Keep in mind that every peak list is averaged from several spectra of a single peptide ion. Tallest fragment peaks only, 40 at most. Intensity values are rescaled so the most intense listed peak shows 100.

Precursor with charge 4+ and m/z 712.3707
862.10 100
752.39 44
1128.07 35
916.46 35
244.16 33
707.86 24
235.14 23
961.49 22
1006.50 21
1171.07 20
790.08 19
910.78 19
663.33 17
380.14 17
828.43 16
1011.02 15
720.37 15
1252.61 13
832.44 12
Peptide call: VYTDIPHVEEFLTRPEFVLTTDPK
How sure: probable, 90%
Other candidates: none close
Intensity explained: 79%
Bond coverage: 9 of 23
Fragment matches: [(244.16, "y2 +PK"), (832.44, "y14²⁺"), (961.49, "y16²⁺ +EE"), (1011.02, "y17²⁺ +V"), (1128.07, "y19²⁺ +PH"), (752.39, "y19³⁺"), (790.08, "y20³⁺ +I"), (828.43, "y21³⁺ +D"), (862.10, "y22³⁺ +T"), (916.46, "y23³⁺ +Y"), (235.14, "a2"), (707.86, "precursor-H2O⁴⁺"), (380.14, "int YTD")]

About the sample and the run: The sample was taken from Zea mays. Fragmentation was done with CID.